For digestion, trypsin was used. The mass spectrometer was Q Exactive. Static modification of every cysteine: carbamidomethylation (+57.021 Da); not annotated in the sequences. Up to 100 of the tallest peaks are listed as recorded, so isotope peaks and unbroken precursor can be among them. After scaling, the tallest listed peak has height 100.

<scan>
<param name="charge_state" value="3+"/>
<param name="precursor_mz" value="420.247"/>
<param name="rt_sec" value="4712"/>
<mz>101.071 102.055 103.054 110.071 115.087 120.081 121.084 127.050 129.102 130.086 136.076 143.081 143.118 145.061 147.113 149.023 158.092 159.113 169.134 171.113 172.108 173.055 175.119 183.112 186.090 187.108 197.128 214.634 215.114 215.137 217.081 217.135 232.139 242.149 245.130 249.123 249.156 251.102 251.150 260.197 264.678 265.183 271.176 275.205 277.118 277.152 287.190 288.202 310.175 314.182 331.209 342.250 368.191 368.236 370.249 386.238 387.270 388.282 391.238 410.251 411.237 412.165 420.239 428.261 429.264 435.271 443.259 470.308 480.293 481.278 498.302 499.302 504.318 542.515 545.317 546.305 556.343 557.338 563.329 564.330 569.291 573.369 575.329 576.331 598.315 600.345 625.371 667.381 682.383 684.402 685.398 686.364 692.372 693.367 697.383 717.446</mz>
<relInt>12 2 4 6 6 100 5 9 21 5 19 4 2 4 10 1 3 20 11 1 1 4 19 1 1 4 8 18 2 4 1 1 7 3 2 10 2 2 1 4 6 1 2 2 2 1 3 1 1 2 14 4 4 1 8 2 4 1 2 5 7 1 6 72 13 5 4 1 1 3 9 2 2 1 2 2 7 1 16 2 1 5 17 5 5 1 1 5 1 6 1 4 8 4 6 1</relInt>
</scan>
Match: SVKAGLQFPVGR
Chance of being right: 99%
Not ruled out: none found
Mods: none
Chemical formula: C57H95N17O15
Calculated monoisotopic mass: 1257.7194 Da
Bond coverage: 10 of 11
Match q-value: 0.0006
Residues the ladder does not order: K3-A4
Explained peaks: 101.071 -> Imm-Q; 120.081 -> Imm-F; 121.084 -> Imm-F 13C; 143.118 -> int. GL-CO; 158.092 -> y1-NH3; 159.113 -> a2; 169.134 -> int. PV-CO; 171.113 -> int. GL; 175.119 -> y1; 187.108 -> b2; 197.128 -> int. PV; 214.634 -> y4^2; 215.114 -> y2-NH3; 215.137 -> y4^2 13C; 217.135 -> int. FP-CO; 232.139 -> y2; 242.149 -> int. LQ; 245.130 -> int. FP; 314.182 -> y3-NH3; 331.209 -> y3; 386.238 -> b4; 391.238 -> y11^3; 410.251 -> y4-H2O; 411.237 -> y4-NH3; 428.261 -> y4; 429.264 -> y4 13C; 443.259 -> b5; 556.343 -> b6; 575.329 -> y5; 576.331 -> y5 13C; 667.381 -> b7-NH3; 684.402 -> b7; 686.364 -> y6-NH3